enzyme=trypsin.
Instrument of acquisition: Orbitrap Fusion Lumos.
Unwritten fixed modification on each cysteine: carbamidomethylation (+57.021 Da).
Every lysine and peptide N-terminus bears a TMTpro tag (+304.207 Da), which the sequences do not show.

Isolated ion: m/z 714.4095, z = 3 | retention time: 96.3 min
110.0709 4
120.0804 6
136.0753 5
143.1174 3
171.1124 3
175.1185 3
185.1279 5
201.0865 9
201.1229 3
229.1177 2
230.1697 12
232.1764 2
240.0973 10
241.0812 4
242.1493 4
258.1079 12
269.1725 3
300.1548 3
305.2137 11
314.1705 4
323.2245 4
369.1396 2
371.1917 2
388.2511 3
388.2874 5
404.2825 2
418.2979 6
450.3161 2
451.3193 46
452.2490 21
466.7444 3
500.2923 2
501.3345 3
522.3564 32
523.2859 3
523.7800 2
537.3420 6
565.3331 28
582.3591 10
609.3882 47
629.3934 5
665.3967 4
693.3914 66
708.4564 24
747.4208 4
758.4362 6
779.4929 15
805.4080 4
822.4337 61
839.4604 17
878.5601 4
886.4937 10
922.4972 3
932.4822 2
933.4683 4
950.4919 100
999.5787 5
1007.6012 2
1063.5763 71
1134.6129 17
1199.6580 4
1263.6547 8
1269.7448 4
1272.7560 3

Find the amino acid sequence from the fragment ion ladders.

The precursor ion at m/z 714.4095 carries charge 3+, so its neutral mass is 2140.207 Da.

y series read C-terminus first; origin at water plus a proton (19.018):
y1 451.3193: +432.3015 = K(+304.21)
y2 522.3564: +71.0371 = A
y3 609.3882: +87.0318 = S
y4 708.4564: +99.0682 = V
y5 779.4929: +71.0365 = A
y6 878.5601: +99.0672 = V
y7 1007.6012: +129.0411 = E
From the last y ion to the whole peptide (MH+): 1133.61 = a gap of unknown composition

b ladder from the N-terminus, baseline proton = 1.007:
b1 452.2490: +451.2417 = M(+15.99) with the terminal +304.21
b2 565.3331: +113.0841 = L/I
b3 693.3914: +128.0583 = Q
b4 822.4337: +129.0423 = E
b5 950.4919: +128.0582 = Q
b6 1063.5763: +113.0844 = L/I
b7 1134.6129: +71.0366 = A
b8 1263.6547: +129.0418 = E

Result: M[Oxidation]IQEQLAEVAVSAK, 2140.206 Da (calculated). The mass differences alone cannot distinguish L from I.

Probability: 99%
Peak annotations: 451.3193: y1 | 522.3564: y2 | 609.3882: y3 | 708.4564: y4 | 779.4929: y5 | 878.5601: y6 | 1007.6012: y7 | 452.2490: b1 | 565.3331: b2 | 693.3914: b3 | 822.4337: b4 | 950.4919: b5 | 1063.5763: b6 | 1134.6129: b7 | 1263.6547: b8 | 501.3345: b2-CH4SO | 629.3934: b3-CH4SO | 758.4362: b4-CH4SO | 805.4080: b4-NH3 | 886.4937: b5-CH4SO | 932.4822: b5-H2O | 933.4683: b5-NH3 | 999.5787: b6-CH4SO | 1199.6580: b8-CH4SO | 537.3420: a2 | 665.3967: a3 | 922.4972: a5 | 143.1174: int VA-CO | 171.1124: int VA | 185.1279: int LA | 201.0865: int AE | 201.1229: int EV-CO | 229.1177: int EV | 240.0973: int QE-H2O | 242.1493: int IQ | 258.1079: int QE | 300.1548: int AEV | 314.1705: int LAE | 371.1917: int IQE | 305.2137: whole tag